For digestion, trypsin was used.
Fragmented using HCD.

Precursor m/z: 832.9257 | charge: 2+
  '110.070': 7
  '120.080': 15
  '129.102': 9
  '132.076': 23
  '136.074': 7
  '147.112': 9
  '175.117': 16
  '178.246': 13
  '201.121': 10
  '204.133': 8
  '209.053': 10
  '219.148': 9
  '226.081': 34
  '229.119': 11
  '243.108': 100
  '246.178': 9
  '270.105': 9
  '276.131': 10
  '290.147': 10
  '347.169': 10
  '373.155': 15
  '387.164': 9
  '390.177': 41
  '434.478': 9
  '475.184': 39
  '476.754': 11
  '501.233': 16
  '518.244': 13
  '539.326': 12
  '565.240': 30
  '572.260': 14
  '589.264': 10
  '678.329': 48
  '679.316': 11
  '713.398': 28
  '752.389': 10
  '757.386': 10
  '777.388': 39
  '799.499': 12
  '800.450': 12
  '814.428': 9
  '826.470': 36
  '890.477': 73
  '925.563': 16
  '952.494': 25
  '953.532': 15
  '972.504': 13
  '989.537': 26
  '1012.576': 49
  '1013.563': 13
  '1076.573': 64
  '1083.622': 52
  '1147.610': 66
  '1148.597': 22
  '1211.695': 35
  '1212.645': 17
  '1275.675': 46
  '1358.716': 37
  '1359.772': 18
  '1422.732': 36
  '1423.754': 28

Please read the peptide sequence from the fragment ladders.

The 2+ precursor ion, m/z 832.9257, has neutral mass 1663.837 Da.

Reading from the C-terminal end, the y series starts at water plus a proton (19.018):
y1 175.117: +156.099 = R
y2 290.147: +115.030 = D
y4 565.240: +275.093 = possibly M(+15.99) + Q
y5 678.329: +113.089 = L/I
y6 777.388: +99.059 = V
y7 890.477: +113.089 = L/I
y8 989.537: +99.060 = V
y9 1076.573: +87.036 = S
y10 1147.610: +71.037 = A
y11 1275.675: +128.065 = Q
y12 1422.732: +147.057 = F
Difference between MH+ and the last y ion: 242.11 = possibly E + L/I, or N + Q

b series, read from the N-terminus, beginning at a proton (1.007):
b2 243.108: +242.101 = possibly N + Q
b3 390.177: +147.069 = F
b4 518.244: +128.067 = Q
b5 589.264: +71.020 = A

So far the sequence reads <242.101>FQASVLVL<275.093>DR, with masses in place of the unread parts. Read L as L or I.

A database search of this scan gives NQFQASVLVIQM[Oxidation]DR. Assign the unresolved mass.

NQ accounts for the 242.101 gap (calc. 242.102).
QM[Oxidation] accounts for the 275.093 gap (calc. 275.094).
The peptide's calculated mass is 1663.835 Da.

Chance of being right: 99%
Peak labels: 120.080 Imm-F, 175.117 y1, 226.081 b2-NH3, 243.108 b2, 276.131 int QF, 290.147 y2, 347.169 int FQA, 373.155 b3-NH3, 390.177 b3, 518.244 b4, 565.240 y4, 589.264 b5, 678.329 y5, 713.398 y6-CH4SO, 777.388 y6, 890.477 y7, 972.504 y8-NH3, 989.537 y8, 1012.576 y9-CH4SO, 1076.573 y9, 1147.610 y10, 1275.675 y11, 1422.732 y12